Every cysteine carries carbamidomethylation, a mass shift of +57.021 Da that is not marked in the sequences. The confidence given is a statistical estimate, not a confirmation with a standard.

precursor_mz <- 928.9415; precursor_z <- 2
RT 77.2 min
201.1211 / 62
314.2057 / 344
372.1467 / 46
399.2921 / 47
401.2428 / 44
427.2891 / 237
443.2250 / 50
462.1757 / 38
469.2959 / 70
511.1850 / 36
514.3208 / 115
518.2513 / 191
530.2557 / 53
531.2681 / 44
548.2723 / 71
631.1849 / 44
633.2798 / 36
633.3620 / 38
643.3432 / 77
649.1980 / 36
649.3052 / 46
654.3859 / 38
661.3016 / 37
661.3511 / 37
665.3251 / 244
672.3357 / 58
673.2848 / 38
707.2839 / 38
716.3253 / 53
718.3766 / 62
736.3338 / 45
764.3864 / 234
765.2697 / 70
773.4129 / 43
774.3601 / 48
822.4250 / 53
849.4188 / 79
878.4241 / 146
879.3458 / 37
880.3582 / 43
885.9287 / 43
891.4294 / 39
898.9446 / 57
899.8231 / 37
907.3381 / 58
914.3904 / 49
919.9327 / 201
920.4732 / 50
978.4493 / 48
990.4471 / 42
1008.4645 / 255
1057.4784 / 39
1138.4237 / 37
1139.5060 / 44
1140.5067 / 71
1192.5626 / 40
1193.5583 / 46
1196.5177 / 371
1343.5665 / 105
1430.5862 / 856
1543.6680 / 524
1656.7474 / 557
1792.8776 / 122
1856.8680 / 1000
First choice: SLLISM[Oxidation]GMEDVFNEQK
Assignment confidence: firm
PTMs: oxidation on M6 | Monoisotopic mass: 1855.8696 Da | Neutral mass: 1855.868 Da
Peaks accounted for: 201.1211: b2, 314.2057: b3, 372.1467: int(NEQ), 399.2921: a4, 427.2891: b4, 514.3208: b5, 518.2513: y4, 633.3620: a6, 643.3432: b6-H2O, 661.3511: b6, 665.3251: y5, 707.2839: y12-NH3^2, 718.3766: b7, 764.3864: y6, 849.4188: b8, 919.9327: prec-H2O^2, 978.4493: b9, 990.4471: y8-H2O, 1008.4645: y8, 1139.5060: y9, 1192.5626: b11, 1193.5583: b11 iso1, 1196.5177: y10, 1343.5665: y11, 1430.5862: y12, 1543.6680: y13, 1656.7474: y14, 1856.8680: prec

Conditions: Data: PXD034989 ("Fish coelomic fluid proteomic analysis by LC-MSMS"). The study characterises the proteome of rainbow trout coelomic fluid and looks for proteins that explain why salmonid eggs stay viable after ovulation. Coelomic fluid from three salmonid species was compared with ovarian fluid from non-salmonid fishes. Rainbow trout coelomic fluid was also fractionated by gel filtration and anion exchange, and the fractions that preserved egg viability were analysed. The digestion used trypsin. Instrument | timsTOF Pro.